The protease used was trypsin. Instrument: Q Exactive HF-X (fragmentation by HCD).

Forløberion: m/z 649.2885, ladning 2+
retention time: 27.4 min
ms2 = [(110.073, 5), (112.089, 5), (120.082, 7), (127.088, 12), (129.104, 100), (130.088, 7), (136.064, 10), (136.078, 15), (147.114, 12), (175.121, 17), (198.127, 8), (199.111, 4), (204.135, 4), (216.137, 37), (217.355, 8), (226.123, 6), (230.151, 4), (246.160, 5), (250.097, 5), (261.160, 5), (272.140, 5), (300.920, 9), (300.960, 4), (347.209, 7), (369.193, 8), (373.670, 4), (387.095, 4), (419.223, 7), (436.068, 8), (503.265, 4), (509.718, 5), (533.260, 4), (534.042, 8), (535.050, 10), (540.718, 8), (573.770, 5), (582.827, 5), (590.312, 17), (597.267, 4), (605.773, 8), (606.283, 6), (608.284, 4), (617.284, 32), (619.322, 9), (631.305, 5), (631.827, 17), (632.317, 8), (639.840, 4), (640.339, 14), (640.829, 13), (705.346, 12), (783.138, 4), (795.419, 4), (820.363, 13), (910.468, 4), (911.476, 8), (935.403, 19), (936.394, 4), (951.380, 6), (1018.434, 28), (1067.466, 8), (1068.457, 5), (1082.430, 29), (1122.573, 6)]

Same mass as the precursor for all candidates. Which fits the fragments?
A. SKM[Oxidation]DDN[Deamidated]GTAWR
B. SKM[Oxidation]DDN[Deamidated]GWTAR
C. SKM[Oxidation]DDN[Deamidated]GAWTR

Best fit: B

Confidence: confident, 99%
Marked peaks: imm R-NH3 at 112.089; y1 at 175.121; b2-H2O at 198.127; b2-NH3 at 199.111; b2 at 216.137; y2 at 246.160; y3 at 347.209; y10-CH4SO++ at 573.770; y5 at 590.312; y10++ at 605.773; precursor-CH4SO++ at 617.284; y6 at 705.346; y7 at 820.363; y8 at 935.403; y9-CH4SO at 1018.434; y9 at 1082.430